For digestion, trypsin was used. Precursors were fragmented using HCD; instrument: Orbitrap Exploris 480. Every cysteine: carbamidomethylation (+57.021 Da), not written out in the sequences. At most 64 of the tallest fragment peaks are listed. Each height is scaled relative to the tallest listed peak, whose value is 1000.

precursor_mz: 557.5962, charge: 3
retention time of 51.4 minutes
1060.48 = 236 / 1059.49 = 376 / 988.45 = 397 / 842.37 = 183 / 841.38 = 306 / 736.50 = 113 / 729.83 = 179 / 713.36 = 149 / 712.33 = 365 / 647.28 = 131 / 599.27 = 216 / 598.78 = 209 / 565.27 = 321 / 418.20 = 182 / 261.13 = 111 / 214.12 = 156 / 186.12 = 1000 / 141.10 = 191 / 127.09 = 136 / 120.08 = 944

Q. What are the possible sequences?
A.
1) NVFNHAFEFFNER - 0.99

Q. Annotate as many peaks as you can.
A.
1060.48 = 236 [?] / 1059.49 = 376 [y8] / 988.45 = 397 [y7] / 842.37 = 183 [?] / 841.38 = 306 [y6] / 736.50 = 113 [?] / 729.83 = 179 [?] / 713.36 = 149 [?] / 712.33 = 365 [y5] / 647.28 = 131 [y10-NH3^2] / 599.27 = 216 [y9^2+i] / 598.78 = 209 [y9^2] / 565.27 = 321 [y4] / 418.20 = 182 [y3] / 261.13 = 111 [?] / 214.12 = 156 [b2] / 186.12 = 1000 [a2] / 141.10 = 191 [?] / 127.09 = 136 [?] / 120.08 = 944 [Imm-F]

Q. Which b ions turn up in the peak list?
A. b2.

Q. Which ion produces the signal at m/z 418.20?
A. The m/z 418.20 peak is y3, meaning the last 3 residues (NER), charge 1+.

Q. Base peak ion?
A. The signal at m/z 186.12 is annotated a2: the first 2 residues (NV), charge 1+, minus CO.